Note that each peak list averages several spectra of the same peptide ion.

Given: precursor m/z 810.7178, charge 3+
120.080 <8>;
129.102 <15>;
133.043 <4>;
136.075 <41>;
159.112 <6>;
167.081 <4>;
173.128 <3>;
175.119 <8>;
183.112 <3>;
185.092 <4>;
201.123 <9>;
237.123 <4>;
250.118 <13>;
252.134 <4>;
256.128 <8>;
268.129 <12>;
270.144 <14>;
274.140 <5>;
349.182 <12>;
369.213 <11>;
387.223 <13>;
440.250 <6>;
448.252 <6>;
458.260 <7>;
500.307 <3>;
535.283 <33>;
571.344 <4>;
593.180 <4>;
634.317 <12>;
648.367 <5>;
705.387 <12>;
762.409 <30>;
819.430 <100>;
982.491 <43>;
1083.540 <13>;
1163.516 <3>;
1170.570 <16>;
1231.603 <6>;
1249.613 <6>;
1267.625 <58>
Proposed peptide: ISSVLAGGSC[Carbamidomethyl]C[Carbamidomethyl]APSTYGGGLSVSSR (near certain, 99%)
Elemental formula: C99H164N30O37S2; Calculated mass: 2429.1315 Da; Explained intensity: 85%; Backbone bonds with an ion: 16 of 24
Annotated peaks: 133.043: imm(C(cam)), 136.075: imm(Y), 167.081: internal PS-H2O, 173.128: a2, 175.119: y1, 183.112: b2-H2O, 185.092: internal PS, 201.123: b2, 256.128: internal APS, 270.144: b3-H2O, 274.140: internal SSV, 349.182: y3, 369.213: b4-H2O, 387.223: b4, 448.252: y4, 500.307: b5, 535.283: y5, 571.344: b6, 634.317: y13²⁺, 648.367: y6, 705.387: y7, 762.409: y8, 819.430: y9, 982.491: y10, 1083.540: y11, 1163.516: b12, 1170.570: y12, 1249.613: y13-H2O, 1267.625: y13

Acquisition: Source organism: Homo sapiens. Fragmentation was done with HCD.